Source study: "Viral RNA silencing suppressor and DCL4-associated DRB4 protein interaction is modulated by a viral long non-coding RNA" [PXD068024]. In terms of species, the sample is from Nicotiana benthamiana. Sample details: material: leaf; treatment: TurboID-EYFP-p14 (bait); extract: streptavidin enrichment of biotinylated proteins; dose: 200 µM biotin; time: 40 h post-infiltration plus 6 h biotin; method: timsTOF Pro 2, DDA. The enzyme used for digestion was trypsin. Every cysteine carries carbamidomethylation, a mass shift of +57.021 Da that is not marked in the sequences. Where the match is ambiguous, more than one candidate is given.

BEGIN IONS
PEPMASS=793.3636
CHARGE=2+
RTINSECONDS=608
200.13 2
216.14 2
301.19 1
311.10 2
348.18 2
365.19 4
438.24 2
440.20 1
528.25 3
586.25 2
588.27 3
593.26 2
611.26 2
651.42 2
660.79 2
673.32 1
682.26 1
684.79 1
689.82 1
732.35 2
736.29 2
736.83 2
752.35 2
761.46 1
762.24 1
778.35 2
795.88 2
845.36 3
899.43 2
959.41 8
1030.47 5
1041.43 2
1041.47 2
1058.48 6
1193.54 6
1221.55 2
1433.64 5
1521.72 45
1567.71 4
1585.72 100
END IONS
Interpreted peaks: y3 +M(+15.99)AK at 365.19, y4 +Y at 528.25, y12++ at 736.83, b7 at 845.36, b8 +N at 959.41, b9 +V at 1058.48, b10 +Y at 1221.55, b10++ at 611.26, b11++ +M(+15.99) at 684.79, y3-CH4SO at 301.19, b9-NH3 at 1041.43, a10 at 1193.54, parent at 1585.72
Candidate sequences:
  (+42.01)-AESTREENVYM(+15.99)AK	90%
Mods: acetylation on the N-terminus and oxidation on M11 | Molecular formula: C65H104N18O26S | Calculated monoisotopic mass: 1584.7090 Da | Error: +2.3 ppm | Cleavages seen: 6 of 12